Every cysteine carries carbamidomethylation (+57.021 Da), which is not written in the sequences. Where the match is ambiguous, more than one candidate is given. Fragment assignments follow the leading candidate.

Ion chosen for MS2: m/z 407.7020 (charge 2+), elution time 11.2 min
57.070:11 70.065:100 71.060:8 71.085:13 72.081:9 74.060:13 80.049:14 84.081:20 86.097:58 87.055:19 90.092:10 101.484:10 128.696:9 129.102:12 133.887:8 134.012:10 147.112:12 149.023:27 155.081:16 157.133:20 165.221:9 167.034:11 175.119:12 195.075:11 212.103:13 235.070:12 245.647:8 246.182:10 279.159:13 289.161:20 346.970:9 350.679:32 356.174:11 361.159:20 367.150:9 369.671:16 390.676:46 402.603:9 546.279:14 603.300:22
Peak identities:
m/z 175.119: y1
m/z 289.161: y2
m/z 546.279: y4
m/z 603.300: y5
m/z 350.679: y6^2+
m/z 212.103: b2
m/z 195.075: b2-NH3
m/z 87.055: a1
m/z 70.065: immonium P
Proposed peptide: NPGAWNR 98%
PTMs: none; Elemental formula: C35H51N13O10; Calculated mass: 813.3882 Da; Precursor error: +1.5 ppm; Explained intensity: 34%; Backbone bonds with an ion: 5 of 6; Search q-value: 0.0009; Stretches of unproven order: A4-W5

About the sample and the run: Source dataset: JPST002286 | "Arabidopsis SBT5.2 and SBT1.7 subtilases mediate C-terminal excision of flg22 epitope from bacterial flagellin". Apoplastic fluid or o-chlorophenol-extracted culture medium proteins (or gel pieces) reduced with TCEP, alkylated, Lys-C/trypsin digested, C18 desalted; flagellin digests extracted without trypsin. Nano-LC C18, Q Exactive DDA, HCD top10. Sample conditions: organism: Arabidopsis thaliana; strain: Columbia; material: native 2D gel piece of submerged culture medium; genotype: wild type; medium: B5 liquid medium with 1% sucrose; extract: in-gel Lys-C/trypsin digest; in-gel activity: highest active spot. The sample was digested using trypsin. The peptide ions were fragmented by HCD; the mass spectrometer was Q Exactive.